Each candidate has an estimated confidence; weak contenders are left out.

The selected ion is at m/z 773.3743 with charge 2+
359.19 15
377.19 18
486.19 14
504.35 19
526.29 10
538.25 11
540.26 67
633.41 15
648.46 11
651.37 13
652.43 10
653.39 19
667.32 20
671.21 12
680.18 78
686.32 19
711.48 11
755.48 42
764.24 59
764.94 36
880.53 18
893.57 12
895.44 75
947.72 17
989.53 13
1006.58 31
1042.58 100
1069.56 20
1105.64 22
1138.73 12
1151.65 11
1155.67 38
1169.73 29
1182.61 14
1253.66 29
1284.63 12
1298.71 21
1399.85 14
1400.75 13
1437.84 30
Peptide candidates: {"SSSELFNQLYETK": "very high"}
Modifications: none; Precursor error: -1.2 ppm; Matched intensity: 62%; Bonds covered: 10 of 12; Protein: Bifunctional oligoribonuclease and PAP phosphatase NrnA (nrnA, O34600); Taxon: Bacillus subtilis; Neutral mass: 1544.734 Da; Peptide ends: one end was not made by the enzyme
What each peak is:
359.19 15 y_3-H2O
377.19 18 y_3
486.19 14 b_5-H2O
504.35 19 b_5
526.29 10 ?
538.25 11 ?
540.26 67 y_4
633.41 15 b_6-H2O
648.46 11 ?
651.37 13 b_6
652.43 10 ?
653.39 19 y_5
667.32 20 ?
671.21 12 ?
680.18 78 ?
686.32 19 y_11²⁺
711.48 11 ?
755.48 42 ?
764.24 59 p-H2O²⁺
764.94 36 ?
880.53 18 ?
893.57 12 b_8
895.44 75 y_7
947.72 17 ?
989.53 13 b_9-NH3
1006.58 31 b_9
1042.58 100 y_8
1069.56 20 ?
1105.64 22 ?
1138.73 12 y_9-NH3
1151.65 11 b_10-H2O
1155.67 38 y_9
1169.73 29 b_10
1182.61 14 ?
1253.66 29 ?
1284.63 12 y_10
1298.71 21 b_11
1399.85 14 b_12
1400.75 13 b_12 isotope
1437.84 30 ?

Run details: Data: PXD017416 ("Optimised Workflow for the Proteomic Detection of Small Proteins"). Species: Bacillus subtilis subsp. subtilis str. 168. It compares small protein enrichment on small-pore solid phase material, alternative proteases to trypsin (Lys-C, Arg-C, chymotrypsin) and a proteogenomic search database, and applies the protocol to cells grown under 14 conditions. Sample details: strain: 168 trp+; material: cells; extract: trypsin digest; method: LTQ Orbitrap Elite, CID. The enzyme used for digestion was trypsin. Fragmentation | CID. Fragment tolerance: 0.5 m/z.